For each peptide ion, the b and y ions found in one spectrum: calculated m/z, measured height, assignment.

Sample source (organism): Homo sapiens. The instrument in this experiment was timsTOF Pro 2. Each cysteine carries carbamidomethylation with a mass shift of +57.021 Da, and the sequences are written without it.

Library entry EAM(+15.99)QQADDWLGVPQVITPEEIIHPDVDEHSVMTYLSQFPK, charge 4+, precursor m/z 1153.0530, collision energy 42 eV
1. mz[1625.310]=100 [y28++]
2. mz[1585.695]=43 [b14+]
3. mz[1512.755]=50 [y26++]
4. mz[1406.679]=53 [y24++]
5. mz[1360.584]=35 [b12+]
6. mz[1357.660]=48 [b24++]
7. mz[1261.515]=42 [b11+]
8. mz[1204.494]=24 [b10+]
9. mz[1091.410]=24 [b9+]
10. mz[790.304]=51 [b7+]
11. mz[719.409]=81 [y6+]
12. mz[719.363]=33 [y12++]
13. mz[675.277]=70 [b6+]

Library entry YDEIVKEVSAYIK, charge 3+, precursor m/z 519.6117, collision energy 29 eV
1. mz[1149.688]=20 [y10+]
2. mz[1134.568]=23 [b10+]
3. mz[1036.604]=26 [y9+]
4. mz[976.499]=13 [b8+]
5. mz[937.535]=19 [y8+]
6. mz[877.430]=30 [b7+]
7. mz[809.440]=29 [y7+]
8. mz[748.388]=24 [b6+]
9. mz[697.382]=81 [y12++]
10. mz[680.398]=19 [y6+]
11. mz[639.869]=32 [y11++]
12. mz[620.293]=14 [b5+]
13. mz[581.329]=34 [y5+]
14. mz[575.348]=44 [y10++]
15. mz[532.269]=18 [b9++]
16. mz[521.224]=47 [b4+]
17. mz[518.805]=41 [y9++]
18. mz[494.297]=23 [y4+]
19. mz[469.271]=24 [y8++]
20. mz[423.260]=18 [y3+]
21. mz[408.140]=37 [b3+]
22. mz[279.098]=100 [b2+]
23. mz[260.197]=33 [y2+]

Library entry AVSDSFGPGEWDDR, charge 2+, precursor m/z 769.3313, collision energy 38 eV
1. mz[1367.550]=36 [y12+]
2. mz[1280.518]=18 [y11+]
3. mz[1165.491]=17 [y10+]
4. mz[1078.459]=31 [y9+]
5. mz[947.411]=16 [b10+]
6. mz[931.390]=100 [y8+]
7. mz[874.369]=80 [y7+]
8. mz[818.368]=10 [b9+]
9. mz[777.316]=31 [y6+]
10. mz[761.346]=16 [b8+]
11. mz[720.295]=17 [y5+]
12. mz[664.294]=10 [b7+]
13. mz[607.272]=15 [b6+]
14. mz[591.252]=48 [y4+]
15. mz[460.204]=23 [b5+]
16. mz[405.173]=13 [y3+]
17. mz[373.172]=40 [b4+]
18. mz[290.146]=24 [y2+]
19. mz[258.145]=25 [b3+]

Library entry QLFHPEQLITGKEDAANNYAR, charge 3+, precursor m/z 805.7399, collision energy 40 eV
1. mz[1663.840]=1 [y15+]
2. mz[1535.781]=12 [y14+]
3. mz[1422.697]=11 [y13+]
4. mz[1392.763]=6 [b12+]
5. mz[1309.613]=32 [y12+]
6. mz[1264.668]=18 [b11+]
7. mz[1208.565]=20 [y11+]
8. mz[1207.647]=8 [b10+]
9. mz[1151.544]=13 [y10+]
10. mz[1144.077]=9 [y20++]
11. mz[1121.050]=11 [b20++]
12. mz[1106.599]=19 [b9+]
13. mz[1087.535]=25 [y19++]
14. mz[1085.532]=3 [b19++]
15. mz[1023.449]=71 [y9+]
16. mz[1014.001]=28 [y18++]
17. mz[1004.000]=7 [b18++]
18. mz[993.515]=37 [b8+]
19. mz[946.979]=40 [b17++]
20. mz[945.471]=100 [y17++]
21. mz[896.945]=13 [y16++]
22. mz[894.406]=53 [y8+]
23. mz[889.957]=21 [b16++]
24. mz[880.431]=25 [b7+]
25. mz[854.439]=5 [b15++]
26. mz[832.424]=20 [y15++]
27. mz[818.920]=20 [b14++]
28. mz[779.379]=49 [y7+]
29. mz[768.394]=15 [y14++]
30. mz[761.407]=32 [b13++]
31. mz[752.373]=16 [b6+]
32. mz[711.852]=11 [y13++]
33. mz[708.342]=45 [y6+]
34. mz[696.885]=33 [b12++]
35. mz[655.310]=36 [y12++]
36. mz[637.305]=31 [y5+]
37. mz[632.838]=10 [b11++]
38. mz[623.330]=3 [b5+]
39. mz[604.786]=23 [y11++]
40. mz[604.327]=14 [b10++]
41. mz[576.276]=35 [y10++]
42. mz[553.803]=21 [b9++]
43. mz[526.277]=31 [b4+]
44. mz[523.262]=15 [y4+]
45. mz[497.261]=14 [b8++]
46. mz[440.719]=15 [b7++]
47. mz[409.219]=11 [y3+]
48. mz[390.193]=14 [y7++]
49. mz[389.218]=30 [b3+]
50. mz[242.150]=13 [b2+]

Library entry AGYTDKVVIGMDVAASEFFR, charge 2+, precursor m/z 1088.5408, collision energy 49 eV
1. mz[1540.783]=16 [y14+]
2. mz[1441.714]=40 [y13+]
3. mz[1342.646]=54 [y12+]
4. mz[1250.609]=19 [b12+]
5. mz[1229.562]=22 [y11+]
6. mz[1172.541]=8 [y10+]
7. mz[1041.500]=25 [y9+]
8. mz[1004.541]=32 [b10+]
9. mz[947.520]=61 [b9+]
10. mz[926.473]=36 [y8+]
11. mz[834.436]=4 [b8+]
12. mz[827.405]=18 [y7+]
13. mz[735.367]=100 [b7+]
14. mz[685.330]=30 [y5+]
15. mz[636.299]=25 [b6+]
16. mz[598.298]=17 [y4+]
17. mz[508.204]=46 [b5+]
18. mz[469.256]=32 [y3+]
19. mz[393.177]=20 [b4+]
20. mz[292.129]=28 [b3+]